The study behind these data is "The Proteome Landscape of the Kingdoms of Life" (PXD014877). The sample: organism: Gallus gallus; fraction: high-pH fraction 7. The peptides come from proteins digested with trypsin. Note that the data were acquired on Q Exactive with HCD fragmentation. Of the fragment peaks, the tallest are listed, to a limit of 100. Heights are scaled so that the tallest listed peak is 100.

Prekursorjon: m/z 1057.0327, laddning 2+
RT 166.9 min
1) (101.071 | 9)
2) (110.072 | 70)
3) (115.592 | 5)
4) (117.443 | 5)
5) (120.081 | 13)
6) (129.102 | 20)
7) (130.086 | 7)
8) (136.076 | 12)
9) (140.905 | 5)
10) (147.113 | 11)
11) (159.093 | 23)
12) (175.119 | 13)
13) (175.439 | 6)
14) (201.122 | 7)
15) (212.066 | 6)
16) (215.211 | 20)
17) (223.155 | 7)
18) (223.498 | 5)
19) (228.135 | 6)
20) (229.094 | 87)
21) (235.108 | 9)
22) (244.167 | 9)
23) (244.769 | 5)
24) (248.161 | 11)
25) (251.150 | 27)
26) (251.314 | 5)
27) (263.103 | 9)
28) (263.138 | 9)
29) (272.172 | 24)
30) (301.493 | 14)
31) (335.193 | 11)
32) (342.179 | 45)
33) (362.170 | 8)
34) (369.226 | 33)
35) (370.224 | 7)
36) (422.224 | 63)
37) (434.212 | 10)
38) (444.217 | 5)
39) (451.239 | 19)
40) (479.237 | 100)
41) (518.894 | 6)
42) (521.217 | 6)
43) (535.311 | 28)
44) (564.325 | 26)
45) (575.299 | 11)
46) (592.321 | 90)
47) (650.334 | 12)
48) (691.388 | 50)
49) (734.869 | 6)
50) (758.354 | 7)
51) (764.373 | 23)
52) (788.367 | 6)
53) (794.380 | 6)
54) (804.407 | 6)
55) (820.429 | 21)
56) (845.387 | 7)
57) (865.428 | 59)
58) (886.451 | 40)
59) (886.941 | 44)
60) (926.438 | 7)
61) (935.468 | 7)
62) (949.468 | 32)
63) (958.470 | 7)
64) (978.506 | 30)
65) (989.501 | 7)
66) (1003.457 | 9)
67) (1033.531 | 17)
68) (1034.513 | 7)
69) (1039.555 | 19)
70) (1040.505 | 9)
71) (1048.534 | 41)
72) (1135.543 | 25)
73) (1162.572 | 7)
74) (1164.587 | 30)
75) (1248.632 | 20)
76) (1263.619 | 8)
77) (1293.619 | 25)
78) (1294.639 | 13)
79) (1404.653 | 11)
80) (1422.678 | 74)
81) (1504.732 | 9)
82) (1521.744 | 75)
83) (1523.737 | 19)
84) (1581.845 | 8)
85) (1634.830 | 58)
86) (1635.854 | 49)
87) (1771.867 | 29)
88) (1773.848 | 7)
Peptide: NNIHLVEEWITNDISSTK
Certainty: 99%
Calculated mass: 2112.0487 Da
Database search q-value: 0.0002
Residues the ladder does not order: none
Fragment assignments:
- b4, 479.24
- b5, 592.32
- b2, 229.09
- y13, 1521.74
- y12, 1422.68
- Imm-H, 110.07
- y4, 422.22
- y8, 865.43
- y14, 1634.83
- b6, 691.39
- b3, 342.18
- precursor-NH3++, 1048.53
- y15++, 886.45
- b8, 949.47
- y10, 1164.59
- y9, 978.51
- y15, 1771.87
- y5, 535.31
- internal IH, 251.15
- a5, 564.33
- b9, 1135.54
- y11, 1293.62
- Imm-W, 159.09
- y7, 764.37
- b7, 820.43
- b10, 1248.63
- y1-H2O, 129.10
- a4, 451.24
- y6, 650.33
- y1, 147.11
- y12-H2O, 1404.65
- y2, 248.16
- y3, 335.19
- b5-NH3, 575.30
- y13-NH3, 1504.73
- internal IH-CO, 223.16
- internal IS, 201.12
- y1-NH3, 130.09
- internal NI, 228.14
- b2-NH3, 212.07